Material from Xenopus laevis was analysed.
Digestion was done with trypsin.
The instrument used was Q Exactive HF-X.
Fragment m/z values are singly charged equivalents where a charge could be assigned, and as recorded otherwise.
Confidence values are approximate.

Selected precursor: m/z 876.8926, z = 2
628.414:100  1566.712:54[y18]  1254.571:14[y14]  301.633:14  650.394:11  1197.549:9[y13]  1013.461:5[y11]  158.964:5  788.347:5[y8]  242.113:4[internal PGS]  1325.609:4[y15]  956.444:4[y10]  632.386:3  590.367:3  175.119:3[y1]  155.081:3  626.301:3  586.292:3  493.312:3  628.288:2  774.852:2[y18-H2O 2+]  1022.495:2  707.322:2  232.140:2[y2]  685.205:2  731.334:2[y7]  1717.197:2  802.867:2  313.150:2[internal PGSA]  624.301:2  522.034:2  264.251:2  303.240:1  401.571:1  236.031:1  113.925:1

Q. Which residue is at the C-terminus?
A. That is arginine (R).

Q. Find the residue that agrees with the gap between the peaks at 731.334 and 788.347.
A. The gap comes to 57.013. The residue that fits is glycine (G), residue mass 57.021.

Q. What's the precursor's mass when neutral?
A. First m/z − 1.00728, then × 2: 1751.771 Da.

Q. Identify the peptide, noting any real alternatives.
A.
1) GEPGSAGPSGPAGPSGEEGR, very high